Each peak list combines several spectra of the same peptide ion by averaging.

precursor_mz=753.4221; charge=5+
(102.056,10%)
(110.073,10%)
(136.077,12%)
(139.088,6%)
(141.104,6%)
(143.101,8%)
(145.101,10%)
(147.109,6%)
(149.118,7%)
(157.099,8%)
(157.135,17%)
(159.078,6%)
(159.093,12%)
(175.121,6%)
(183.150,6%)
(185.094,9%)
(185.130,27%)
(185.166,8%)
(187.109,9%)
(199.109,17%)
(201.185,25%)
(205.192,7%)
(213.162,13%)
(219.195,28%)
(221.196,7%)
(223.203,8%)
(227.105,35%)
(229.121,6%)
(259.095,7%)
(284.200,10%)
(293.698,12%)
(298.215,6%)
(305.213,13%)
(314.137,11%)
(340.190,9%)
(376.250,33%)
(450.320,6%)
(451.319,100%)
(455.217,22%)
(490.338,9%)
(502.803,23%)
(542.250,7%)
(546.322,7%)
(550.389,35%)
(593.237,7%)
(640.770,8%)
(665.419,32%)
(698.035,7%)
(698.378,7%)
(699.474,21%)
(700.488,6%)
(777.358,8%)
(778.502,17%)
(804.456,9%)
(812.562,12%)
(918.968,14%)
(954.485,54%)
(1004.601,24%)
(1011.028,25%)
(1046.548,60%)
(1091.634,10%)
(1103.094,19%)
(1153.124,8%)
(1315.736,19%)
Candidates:
1. (itraq8)-ALPILLDC(cam)DPGHDDAIAIVLALASPELDVK(itraq8), 0.99
Modified residues: an iTRAQ 8-plex tag on the N-terminus, carbamidomethylation on C8 and an iTRAQ 8-plex tag on K30 | Molecular formula: C155[13C]14H280N40[15N]2O51S | Monoisotopic mass: 3762.0739 Da | Protein's organism: Escherichia coli | Order taken from the database: L2-I4, L6-D9, P10-D14, V19-A23, P25-E26
Identified fragments: 451.319 = y1 +K(itraq8) | 550.389 = y2 +V | 665.419 = y3 +D | 778.502 = y4 +L | 1004.601 = y6 +PE | 502.803 = y6²⁺ | 1091.634 = y7 +S | 546.322 = y7²⁺ | 376.250 = b1 +(itraq8)-A | 699.474 = b4 +LPI | 812.562 = b5 +L | 1315.736 = b9 | 918.968 = b14²⁺ | 954.485 = b15²⁺ +A | 1011.028 = b16²⁺ +I | 1046.548 = b17²⁺ +A | 1103.094 = b18²⁺ +I | 157.099 = internal SP-CO | 157.135 = internal AI-CO | 159.078 = internal AS | 185.094 = internal SP | 185.130 = internal AI | 185.166 = internal IV-CO | 199.109 = internal PE-CO | 213.162 = internal IV | 227.105 = internal PE | 229.121 = internal LD | 284.200 = internal AIV | 298.215 = internal IAI | 314.137 = internal SPE | 340.190 = internal PEL | 455.217 = internal PELD | 593.237 = internal PGHDDA | 102.056 = Imm-E | 110.073 = Imm-H | 305.213 = intact tag | 700.488 = b4 M+1

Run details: Sample origin: Escherichia coli. Peptide fragmentation: HCD.